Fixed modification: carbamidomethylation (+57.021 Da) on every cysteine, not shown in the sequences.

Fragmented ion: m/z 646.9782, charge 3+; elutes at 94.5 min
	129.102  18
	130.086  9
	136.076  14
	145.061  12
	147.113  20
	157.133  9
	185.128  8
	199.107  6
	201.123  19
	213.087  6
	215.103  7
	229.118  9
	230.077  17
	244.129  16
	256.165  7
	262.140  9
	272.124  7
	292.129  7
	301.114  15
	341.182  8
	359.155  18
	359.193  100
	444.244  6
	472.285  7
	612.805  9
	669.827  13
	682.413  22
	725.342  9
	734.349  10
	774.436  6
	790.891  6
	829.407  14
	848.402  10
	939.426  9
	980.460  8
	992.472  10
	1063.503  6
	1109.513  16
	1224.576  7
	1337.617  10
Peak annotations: 147.11 = y1+ | 262.14 = y2+ | 359.19 = y3+ | 682.41 = y6+ | 612.81 = y11++ | 669.83 = y12++ | 734.35 = y13++ | 790.89 = y14++ | 848.40 = y15++ | 145.06 = b2+ | 244.13 = b3+ | 359.16 = b4+ | 129.10 = y1-H2O+ | 130.09 = y1-NH3+ | 341.18 = y3-H2O+ | 725.34 = y13-H2O++ | 201.12 = int. DL-CO | 213.09 = int. PD | 215.10 = int. VD | 229.12 = int. DL | 272.12 = int. GVD | 301.11 = int. ENG
Candidate peptides:
- SGVDLENGTCSHPLIPDK: 99%
Molecular formula: C81H131N23O30S
Mass error: -1.3 ppm
Bonds covered: 10 of 17
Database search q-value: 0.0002
From protein: Isoleucine--tRNA ligase, mitochondrial (IARS2, Q9NSE4)
Position in protein: 355-372
Measured neutral mass: 1937.913 Da
Stretches of unproven order: S1-G2, G8-H12, P13-I15

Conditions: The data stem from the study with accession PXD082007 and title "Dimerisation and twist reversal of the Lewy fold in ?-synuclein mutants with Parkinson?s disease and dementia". The sample derives from Homo sapiens. Conditions of this sample: material: brain; extract: sarkosyl-insoluble fraction; method: label-free LC-MS/MS, Q Exactive Plus. Peptides were generated by digestion with trypsin. Fragmented by HCD.